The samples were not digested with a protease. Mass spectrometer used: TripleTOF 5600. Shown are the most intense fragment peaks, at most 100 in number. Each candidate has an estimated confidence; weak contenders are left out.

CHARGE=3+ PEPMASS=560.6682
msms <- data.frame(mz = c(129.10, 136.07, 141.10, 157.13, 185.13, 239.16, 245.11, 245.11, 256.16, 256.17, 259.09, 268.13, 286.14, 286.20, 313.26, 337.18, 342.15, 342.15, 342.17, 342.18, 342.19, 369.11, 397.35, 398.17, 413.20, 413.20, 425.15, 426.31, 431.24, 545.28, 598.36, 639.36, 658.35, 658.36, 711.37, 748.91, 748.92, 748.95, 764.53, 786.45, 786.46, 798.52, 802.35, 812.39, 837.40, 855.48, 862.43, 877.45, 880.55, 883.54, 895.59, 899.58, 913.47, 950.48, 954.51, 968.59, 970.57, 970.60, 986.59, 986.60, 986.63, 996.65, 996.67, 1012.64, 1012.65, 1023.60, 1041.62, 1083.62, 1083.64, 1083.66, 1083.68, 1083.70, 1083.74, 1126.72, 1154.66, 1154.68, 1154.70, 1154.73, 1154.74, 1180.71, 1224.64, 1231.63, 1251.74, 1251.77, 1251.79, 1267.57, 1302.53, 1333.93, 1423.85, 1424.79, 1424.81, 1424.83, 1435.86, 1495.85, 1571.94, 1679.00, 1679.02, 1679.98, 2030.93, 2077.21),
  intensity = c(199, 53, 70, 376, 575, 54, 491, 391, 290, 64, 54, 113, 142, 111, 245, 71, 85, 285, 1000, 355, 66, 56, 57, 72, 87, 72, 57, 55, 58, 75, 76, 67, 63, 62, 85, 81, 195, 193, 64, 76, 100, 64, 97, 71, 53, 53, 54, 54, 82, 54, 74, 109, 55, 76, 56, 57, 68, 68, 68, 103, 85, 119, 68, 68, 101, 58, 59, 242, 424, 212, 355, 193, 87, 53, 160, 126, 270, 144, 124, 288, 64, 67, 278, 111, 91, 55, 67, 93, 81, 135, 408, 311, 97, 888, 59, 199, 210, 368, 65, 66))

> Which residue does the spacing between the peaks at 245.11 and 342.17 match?
The gap comes to 97.06. The residue that fits is proline (P), residue mass 97.05.

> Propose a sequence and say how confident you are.
ALAPSTMKIKIIAPPE (0.99)

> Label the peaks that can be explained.
y3 342.17, y14 1495.85, b2 185.13, y2 245.11, a2 157.13, parent 1679.98, y13 1424.83, b3 256.16, b11 1154.70, int PST 286.14, int PST-H2O 268.13, b14 1435.86, y8 880.55, int PSTMK 545.28, y4 413.20, y6 639.36, int PSTMKI 658.36, b10 1041.62, b10-H2O 1023.60, int KIIA 426.31, a11 1126.72

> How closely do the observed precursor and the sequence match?
The calculated m/z is 560.6637, so the error is +8.1 ppm.

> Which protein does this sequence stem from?
Actin, cytoplasmic 2 (ACTG1, P63261), residues 319 to 334; it is shared, with other genes numbering 5.

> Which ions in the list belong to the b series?
b2, b3, b10, b11 and b14.

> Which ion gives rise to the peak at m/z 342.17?
For m/z 342.17, the assignment is y3: the last 3 residues (PPE), charge 1+.